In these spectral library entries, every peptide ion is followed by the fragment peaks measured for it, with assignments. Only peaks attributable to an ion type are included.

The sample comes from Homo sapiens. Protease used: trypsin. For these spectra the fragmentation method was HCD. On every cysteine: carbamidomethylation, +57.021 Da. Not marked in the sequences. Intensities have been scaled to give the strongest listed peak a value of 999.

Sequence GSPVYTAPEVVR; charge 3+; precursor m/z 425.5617
117.066; 124 [a2] / 136.075; 96 [immonium Y] / 145.060; 149 [b2] / 169.133; 341 [int. PV-28] / 175.118; 193 [y1] / 197.128; 300 [int. PV] / 199.107; 118 [int. PE-28] / 227.102; 165 [int. PE] /
274.186; 114 [y2] / 291.172; 84 [y5-18^2] / 300.178; 999 [y5^2] / 326.169; 72 [int. PEV] / 360.191; 120 [int. PVY] / 373.254; 477 [y3] / 377.214; 49 [y7-18^2] / 461.238; 99 [int. PVYT] /
484.285; 99 [y4-18] / 502.297; 617 [y4] / 532.273; 92 [int. PVYTA] / 582.324; 50 [y5-17] / 587.277; 80 [b6-18] / 599.349; 894 [y5] / 670.387; 97 [y6] / 771.429; 122 [y7] /
934.495; 215 [y8]
How sure: 99%

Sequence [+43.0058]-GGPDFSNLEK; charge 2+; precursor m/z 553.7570
101.035; 118 [b1] / 102.056; 189 [immonium E] / 120.081; 58 [immonium F] / 127.087; 142 [int. GP-28] / 129.102; 321 [y1-18] / 130.086; 76 [y1-17] / 147.113; 268 [y1] / 155.081; 102 [int. GP] /
158.056; 67 [b2] / 185.092; 68 [int. PD-28] / 213.087; 222 [int. PD] / 258.144; 65 [y2-18] / 270.108; 195 [int. GPD] / 276.155; 123 [y2] / 370.135; 82 [b4] / 389.239; 49 [y3] /
466.229; 98 [y8-18^2] / 475.235; 999 [y8^2] / 494.741; 44 [y9-18^2] / 503.283; 53 [y4] / 503.745; 181 [y9^2] / 544.753; 91 [parent-18^2] / 590.314; 340 [y5] / 737.382; 288 [y6] /
852.409; 379 [y7] / 949.462; 95 [y8] / 1006.482; 58 [y9]
How sure: 99%